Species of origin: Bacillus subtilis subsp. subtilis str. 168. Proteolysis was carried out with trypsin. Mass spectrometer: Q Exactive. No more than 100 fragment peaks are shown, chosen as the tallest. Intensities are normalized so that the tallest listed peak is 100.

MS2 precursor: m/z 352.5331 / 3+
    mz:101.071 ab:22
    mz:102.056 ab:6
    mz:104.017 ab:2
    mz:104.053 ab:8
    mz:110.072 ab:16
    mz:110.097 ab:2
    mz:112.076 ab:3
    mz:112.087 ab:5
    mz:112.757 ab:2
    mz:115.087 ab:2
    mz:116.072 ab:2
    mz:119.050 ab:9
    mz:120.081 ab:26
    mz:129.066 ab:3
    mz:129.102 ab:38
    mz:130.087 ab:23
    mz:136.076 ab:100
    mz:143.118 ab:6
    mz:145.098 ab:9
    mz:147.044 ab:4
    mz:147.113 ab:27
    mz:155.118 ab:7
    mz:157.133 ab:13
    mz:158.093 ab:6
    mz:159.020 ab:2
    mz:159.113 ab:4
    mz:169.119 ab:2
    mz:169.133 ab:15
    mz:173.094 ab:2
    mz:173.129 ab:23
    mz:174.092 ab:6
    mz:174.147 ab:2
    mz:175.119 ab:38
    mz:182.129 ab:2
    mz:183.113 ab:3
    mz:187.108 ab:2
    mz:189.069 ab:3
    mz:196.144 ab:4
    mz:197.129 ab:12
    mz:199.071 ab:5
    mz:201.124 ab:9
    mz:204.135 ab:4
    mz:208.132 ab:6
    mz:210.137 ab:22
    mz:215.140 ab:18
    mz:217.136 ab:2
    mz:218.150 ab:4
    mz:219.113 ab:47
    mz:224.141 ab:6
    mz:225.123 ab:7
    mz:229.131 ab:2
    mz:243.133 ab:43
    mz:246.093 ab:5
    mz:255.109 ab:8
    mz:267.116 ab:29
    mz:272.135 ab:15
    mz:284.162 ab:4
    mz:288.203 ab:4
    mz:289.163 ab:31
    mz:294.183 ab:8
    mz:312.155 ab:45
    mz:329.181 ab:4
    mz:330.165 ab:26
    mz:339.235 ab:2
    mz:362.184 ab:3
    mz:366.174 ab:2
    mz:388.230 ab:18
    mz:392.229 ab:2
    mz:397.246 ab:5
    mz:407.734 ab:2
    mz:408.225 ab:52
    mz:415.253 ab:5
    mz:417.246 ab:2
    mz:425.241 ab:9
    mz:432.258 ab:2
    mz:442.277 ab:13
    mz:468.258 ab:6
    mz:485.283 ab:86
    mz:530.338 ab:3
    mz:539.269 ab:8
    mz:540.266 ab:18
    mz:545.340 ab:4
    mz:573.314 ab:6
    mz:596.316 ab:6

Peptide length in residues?
A total of 9 residues.

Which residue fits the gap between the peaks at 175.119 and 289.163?
They sit 114.044 apart, and that matches asparagine (N) (residue mass 114.043).

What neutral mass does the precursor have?
Take the m/z, subtract 1.00728, multiply what remains by 3, and you get 1054.577 Da.

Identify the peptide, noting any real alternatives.
IESIQPVNR, probability 99%

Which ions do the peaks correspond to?
175.119: y1, 289.163: y2, 388.230: y3, 485.283: y4, 243.133: b2, 330.165: b3, 158.093: y1-NH3, 272.135: y2-NH3, 468.258: y4-NH3, 596.316: y5-NH3, 225.123: b2-H2O, 312.155: b3-H2O, 425.241: b4-H2O, 215.140: a2, 329.181: int SIQ, 101.071: immonium Q, 102.056: immonium E, 112.087: immonium R-NH3

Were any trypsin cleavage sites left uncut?
The peptide contains none.

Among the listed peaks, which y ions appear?
y1, y2, y3 and y4.

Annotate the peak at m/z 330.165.
m/z 330.165: b3, the first 3 residues (IES), charge 1+.